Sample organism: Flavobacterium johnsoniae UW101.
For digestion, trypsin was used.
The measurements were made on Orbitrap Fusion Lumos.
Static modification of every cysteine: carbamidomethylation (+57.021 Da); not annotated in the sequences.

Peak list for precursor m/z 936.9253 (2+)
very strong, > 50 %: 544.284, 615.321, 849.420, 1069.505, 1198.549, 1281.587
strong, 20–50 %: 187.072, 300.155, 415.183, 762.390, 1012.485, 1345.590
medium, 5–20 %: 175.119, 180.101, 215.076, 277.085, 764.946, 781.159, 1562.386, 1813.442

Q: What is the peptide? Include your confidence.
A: GEIDIM[+15.9949]EGYSFAPNASR 99%

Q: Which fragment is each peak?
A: y5 544.284, y10 1069.505, y12-CH4SO 1281.587, y11 1198.549, y8 849.420, y6 615.321, y7 762.390, b4 415.183, y9 1012.485, y12 1345.590, b2 187.072, b3 300.155, internal M[+15.9949]E 277.085, y1 175.119